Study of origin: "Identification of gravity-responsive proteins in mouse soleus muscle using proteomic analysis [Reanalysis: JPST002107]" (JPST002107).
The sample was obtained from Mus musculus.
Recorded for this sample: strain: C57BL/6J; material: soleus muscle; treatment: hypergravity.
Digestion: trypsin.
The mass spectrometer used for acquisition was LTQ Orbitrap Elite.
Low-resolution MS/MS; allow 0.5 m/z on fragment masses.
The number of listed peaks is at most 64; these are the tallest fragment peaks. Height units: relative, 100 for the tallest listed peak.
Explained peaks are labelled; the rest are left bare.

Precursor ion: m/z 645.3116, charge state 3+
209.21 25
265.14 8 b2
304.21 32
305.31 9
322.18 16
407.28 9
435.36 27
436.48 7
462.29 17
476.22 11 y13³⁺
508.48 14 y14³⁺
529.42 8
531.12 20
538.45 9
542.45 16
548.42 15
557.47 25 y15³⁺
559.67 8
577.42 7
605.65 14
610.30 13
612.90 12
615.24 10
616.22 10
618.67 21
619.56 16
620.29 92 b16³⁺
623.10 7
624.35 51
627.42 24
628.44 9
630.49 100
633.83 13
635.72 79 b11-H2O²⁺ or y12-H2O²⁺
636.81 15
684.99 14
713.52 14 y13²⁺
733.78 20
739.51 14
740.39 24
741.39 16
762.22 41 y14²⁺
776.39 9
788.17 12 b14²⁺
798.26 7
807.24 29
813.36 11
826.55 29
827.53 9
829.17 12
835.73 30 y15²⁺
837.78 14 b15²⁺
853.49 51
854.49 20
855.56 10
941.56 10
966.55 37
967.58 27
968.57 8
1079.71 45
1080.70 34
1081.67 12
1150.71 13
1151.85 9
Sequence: TYFPHFDVSHGSAQVK[Carbamidomethyl]G (prob. 0.35)